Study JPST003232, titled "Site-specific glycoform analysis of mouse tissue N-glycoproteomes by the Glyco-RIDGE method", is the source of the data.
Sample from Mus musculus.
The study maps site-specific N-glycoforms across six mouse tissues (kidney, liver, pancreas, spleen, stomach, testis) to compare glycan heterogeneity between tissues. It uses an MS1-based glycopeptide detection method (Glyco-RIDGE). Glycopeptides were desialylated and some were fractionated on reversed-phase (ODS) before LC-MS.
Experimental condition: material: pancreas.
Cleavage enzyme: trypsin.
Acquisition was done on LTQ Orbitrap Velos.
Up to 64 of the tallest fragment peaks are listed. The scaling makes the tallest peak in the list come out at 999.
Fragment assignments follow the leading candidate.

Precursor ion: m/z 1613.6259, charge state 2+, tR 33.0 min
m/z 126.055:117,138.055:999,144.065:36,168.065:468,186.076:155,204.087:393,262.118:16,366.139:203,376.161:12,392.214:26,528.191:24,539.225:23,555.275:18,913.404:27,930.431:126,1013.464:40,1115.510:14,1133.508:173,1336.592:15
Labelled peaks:
138.06 HexNAc fragment oxonium
144.07 HexNAc fragment oxonium
168.07 HexNAc-2H2O oxonium
186.08 HexNAc-H2O oxonium
204.09 HexNAc oxonium
262.12 b2+
366.14 HexHexNAc oxonium
376.16 b3+
392.21 y4+
528.19 Hex2HexNAc oxonium
539.23 b4+
555.28 y5+
930.43 Y0+
1133.51 Y1+
1336.59 Y2+
Best match: NFNYSASK, glycosylated (about 2296 Da of glycan, composition uncertain) [very likely]
Measured neutral mass: 3225.237 Da